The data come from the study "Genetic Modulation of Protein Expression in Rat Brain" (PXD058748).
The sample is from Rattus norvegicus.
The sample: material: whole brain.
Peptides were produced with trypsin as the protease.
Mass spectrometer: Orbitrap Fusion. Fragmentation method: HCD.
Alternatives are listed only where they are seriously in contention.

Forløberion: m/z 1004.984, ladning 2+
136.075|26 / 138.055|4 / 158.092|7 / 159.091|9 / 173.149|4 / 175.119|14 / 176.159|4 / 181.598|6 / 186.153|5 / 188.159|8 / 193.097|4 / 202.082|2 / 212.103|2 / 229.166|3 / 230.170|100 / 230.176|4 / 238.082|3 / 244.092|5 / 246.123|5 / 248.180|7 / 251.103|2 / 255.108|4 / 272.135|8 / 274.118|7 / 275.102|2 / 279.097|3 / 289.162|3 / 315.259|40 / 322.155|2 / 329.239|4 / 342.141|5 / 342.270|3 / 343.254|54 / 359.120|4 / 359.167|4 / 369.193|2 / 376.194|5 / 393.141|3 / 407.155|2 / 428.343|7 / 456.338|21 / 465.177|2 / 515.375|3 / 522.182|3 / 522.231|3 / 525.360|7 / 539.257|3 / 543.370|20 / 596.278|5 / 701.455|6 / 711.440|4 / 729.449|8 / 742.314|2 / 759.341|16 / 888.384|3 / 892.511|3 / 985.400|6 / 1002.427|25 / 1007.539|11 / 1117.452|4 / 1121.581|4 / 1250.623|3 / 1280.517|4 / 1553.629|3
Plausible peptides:
1. (tmt)-LISWYDNEYGYSNR (confidence 99%)
Mods: a TMT 6/10/11-plex tag on the N-terminus; Monoisotopic mass: 2007.9529 Da; Explained intensity: 86%; Backbone bonds with an ion: 13 of 13; Measured neutral mass: 2007.953 Da
Assigned peaks: 136.075 Y immonium, 158.092 y1-NH3, 159.091 W immonium, 175.119 y1, 202.082 int SN, 230.170 intact tag, 244.092 int NE, 246.123 int SW-CO, 251.103 int YS, 272.135 y2-NH3, 274.118 int SW, 279.097 int YD, 289.162 y2, 315.259 a1, 343.254 b1, 359.120 int DNE, 359.167 y3-NH3, 376.194 y3, 393.141 int YDN, 407.155 int NEY, 428.343 a2, 456.338 b2, 465.177 int WYD, 515.375 a3, 522.182 int YDNE, 522.231 y4-NH3, 525.360 b3-H2O, 539.257 y4, 543.370 b3, 596.278 y5, 701.455 a4, 711.440 b4-H2O, 729.449 b4, 742.314 y6-NH3, 759.341 y6, 888.384 y7, 892.511 b5, 985.400 y8-NH3, 1002.427 y8, 1007.539 b6, 1117.452 y9, 1121.581 b7, 1250.623 b8, 1280.517 y10, 1553.629 y12